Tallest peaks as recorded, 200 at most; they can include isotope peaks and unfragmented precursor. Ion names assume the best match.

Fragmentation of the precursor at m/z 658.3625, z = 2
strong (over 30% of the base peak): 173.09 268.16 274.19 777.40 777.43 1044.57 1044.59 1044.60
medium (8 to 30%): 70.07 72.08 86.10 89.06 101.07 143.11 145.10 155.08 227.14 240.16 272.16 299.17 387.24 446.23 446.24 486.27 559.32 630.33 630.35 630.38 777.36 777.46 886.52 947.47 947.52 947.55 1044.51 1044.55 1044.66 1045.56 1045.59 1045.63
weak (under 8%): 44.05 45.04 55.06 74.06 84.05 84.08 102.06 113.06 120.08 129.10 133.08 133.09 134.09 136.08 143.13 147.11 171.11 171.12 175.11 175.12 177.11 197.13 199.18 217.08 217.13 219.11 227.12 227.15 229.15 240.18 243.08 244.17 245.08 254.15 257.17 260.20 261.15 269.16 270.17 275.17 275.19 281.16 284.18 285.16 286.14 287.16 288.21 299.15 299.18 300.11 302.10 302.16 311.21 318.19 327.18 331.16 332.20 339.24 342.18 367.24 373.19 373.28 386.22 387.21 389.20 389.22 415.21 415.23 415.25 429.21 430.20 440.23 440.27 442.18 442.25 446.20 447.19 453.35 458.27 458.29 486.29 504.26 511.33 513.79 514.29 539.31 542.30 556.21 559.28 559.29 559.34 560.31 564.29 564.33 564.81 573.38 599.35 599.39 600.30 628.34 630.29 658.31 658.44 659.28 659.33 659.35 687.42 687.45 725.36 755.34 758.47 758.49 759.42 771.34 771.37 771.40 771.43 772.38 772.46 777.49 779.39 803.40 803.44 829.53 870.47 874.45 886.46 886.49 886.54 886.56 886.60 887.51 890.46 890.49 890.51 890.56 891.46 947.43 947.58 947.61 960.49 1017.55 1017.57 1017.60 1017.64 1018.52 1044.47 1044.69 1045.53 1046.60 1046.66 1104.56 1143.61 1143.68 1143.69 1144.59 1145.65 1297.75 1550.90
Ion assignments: [(70.07, "imm P"), (72.08, "imm V"), (74.06, "a1"), (86.10, "imm L/I"), (120.08, "imm F"), (145.10, "a2"), (155.08, "b2-H2O"), (173.09, "b2"), (175.12, "y1"), (197.13, "int VP"), (244.17, "a3"), (254.15, "b3-H2O"), (257.17, "y2-NH3"), (268.16, "int AVP"), (272.16, "b3"), (274.19, "y2"), (275.19, "y2 M+1"), (286.14, "int IGD"), (318.19, "int GIF"), (332.20, "int IFA"), (367.24, "int VPGI"), (389.22, "y3"), (429.21, "y4-NH3"), (446.24, "y4"), (486.27, "int PGIFA"), (511.33, "a6"), (513.79, "y10-H2O++"), (514.29, "y10-NH3++"), (539.31, "b6"), (542.30, "y5-NH3"), (559.32, "y5"), (599.35, "y12-NH3++"), (630.35, "y6"), (759.42, "y7-H2O"), (777.43, "y7"), (890.51, "y8"), (947.52, "y9"), (1044.59, "y10"), (1143.68, "y11")]
Best candidate: TAVPGIFAIGDVR 99%
PTMs: none
Elemental formula: C60H98N16O17
Precursor mass error: -14.5 ppm
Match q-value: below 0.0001
Source protein: Thioredoxin reductase (Lreu_0376, A5VIH1)
Taxon: Limosilactobacillus reuteri
Precursor neutral mass: 1314.710 Da
Residues the ladder does not order: T1-A2

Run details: Experimental condition: organism: Lactobacillus reuteri; strain: ATCC 23272; material: cell pellet; time: 60 h growth; medium: MRS broth, anaerobic. The protein sample was treated with trypsin for digestion. The measurements were made on TripleTOF 5600.